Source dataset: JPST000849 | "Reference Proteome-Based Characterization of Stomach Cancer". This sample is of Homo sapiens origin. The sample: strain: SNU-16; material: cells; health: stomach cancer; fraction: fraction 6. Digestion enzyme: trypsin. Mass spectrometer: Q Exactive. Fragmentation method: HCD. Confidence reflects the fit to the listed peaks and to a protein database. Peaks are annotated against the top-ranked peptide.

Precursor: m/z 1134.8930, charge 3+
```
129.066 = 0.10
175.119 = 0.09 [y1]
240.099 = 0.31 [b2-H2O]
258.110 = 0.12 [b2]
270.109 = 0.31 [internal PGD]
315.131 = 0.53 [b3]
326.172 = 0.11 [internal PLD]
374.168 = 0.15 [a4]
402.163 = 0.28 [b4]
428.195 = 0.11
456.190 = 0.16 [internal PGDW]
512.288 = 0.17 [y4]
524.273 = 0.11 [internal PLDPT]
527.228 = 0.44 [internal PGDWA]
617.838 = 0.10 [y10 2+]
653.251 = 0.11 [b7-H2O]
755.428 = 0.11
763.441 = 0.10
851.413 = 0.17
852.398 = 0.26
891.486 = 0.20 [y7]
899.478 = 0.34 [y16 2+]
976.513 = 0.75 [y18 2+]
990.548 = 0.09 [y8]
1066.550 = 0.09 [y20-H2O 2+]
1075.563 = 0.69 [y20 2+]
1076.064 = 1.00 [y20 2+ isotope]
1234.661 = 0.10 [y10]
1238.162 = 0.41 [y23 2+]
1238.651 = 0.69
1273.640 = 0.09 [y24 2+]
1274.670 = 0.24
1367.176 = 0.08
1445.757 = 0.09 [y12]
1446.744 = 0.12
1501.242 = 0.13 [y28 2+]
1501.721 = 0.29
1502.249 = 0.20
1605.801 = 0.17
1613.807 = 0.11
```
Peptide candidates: {"(+42.01)-SQGSPGDWAPLDPTPGPPASPNPFVHELHLSR": "strong, 90%"}
Mods: acetylation on the N-terminus
Molecular formula: C153H224N42O47
Calculated mass: 3401.6429 Da
Error: +4.2 ppm
Intensity explained: 72%
Cleavages seen: 14 of 31
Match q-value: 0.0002
Protein: Lysophospholipid acyltransferase LPCAT4 (LPCAT4, Q643R3)
Organism: Homo sapiens
Precursor neutral mass: 3401.657 Da
Residues whose order the peaks leave open: S1-Q2, P5-W8, P10-D12, P13-T14, P15-G16, P17-S20, P21-N22, P23-F24, H26-L28, H29-S31